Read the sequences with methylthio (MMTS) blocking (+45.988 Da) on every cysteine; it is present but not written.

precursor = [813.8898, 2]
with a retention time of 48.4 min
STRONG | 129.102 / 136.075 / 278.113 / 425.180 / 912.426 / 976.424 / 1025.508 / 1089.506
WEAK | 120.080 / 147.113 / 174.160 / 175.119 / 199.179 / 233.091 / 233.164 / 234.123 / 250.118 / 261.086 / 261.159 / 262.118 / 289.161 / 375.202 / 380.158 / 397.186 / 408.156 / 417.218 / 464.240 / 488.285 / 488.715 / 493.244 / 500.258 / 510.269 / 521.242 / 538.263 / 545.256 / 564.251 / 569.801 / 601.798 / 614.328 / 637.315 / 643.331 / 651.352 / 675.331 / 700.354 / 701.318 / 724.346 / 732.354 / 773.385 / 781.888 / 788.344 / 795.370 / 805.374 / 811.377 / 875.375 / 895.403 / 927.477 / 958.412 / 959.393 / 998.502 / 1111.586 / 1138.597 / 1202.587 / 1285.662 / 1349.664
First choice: YNFLITSSHM(ox)QNR
How sure: 99%
Alternatives: nothing close
PTMs: oxidation on M10; Elemental formula: C70H107N21O22S; Mass error: +1.9 ppm; Bond coverage: 12 of 12; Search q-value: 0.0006; Order not shown by the fragments: none
Peak labels: 120.080 -> immonium F, 136.075 -> immonium Y, 175.119 -> y1, 233.164 -> int(FL-28), 234.123 -> int(NF-28), 250.118 -> a2, 261.086 -> b2-17, 261.159 -> int(FL), 262.118 -> int(NF), 278.113 -> b2, 289.161 -> y2, 375.202 -> int(NFL), 397.186 -> a3, 408.156 -> b3-17, 417.218 -> y3, 425.180 -> b3, 488.285 -> int(NFLI), 488.715 -> y8(2+), 500.258 -> y4-64, 510.269 -> a4, 521.242 -> b4-17, 538.263 -> b4, 545.256 -> y9(2+), 564.251 -> y4, 569.801 -> y10-64(2+), 601.798 -> y10(2+), 637.315 -> y5-64, 643.331 -> y11-64(2+), 651.352 -> b5, 675.331 -> y11(2+), 700.354 -> y12-64(2+), 701.318 -> y5, 724.346 -> y6-64, 732.354 -> y12(2+), 781.888 -> prec-64(2+), 788.344 -> y6, 805.374 -> prec-17(2+), 811.377 -> y7-64, 875.375 -> y7, 912.426 -> y8-64, 958.412 -> y8-18, 959.393 -> y8-17, 976.424 -> y8, 1025.508 -> y9-64, 1089.506 -> y9, 1138.597 -> y10-64, 1202.587 -> y10, 1285.662 -> y11-64, 1349.664 -> y11

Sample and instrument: For digestion, trypsin was used. Dissociation method: HCD.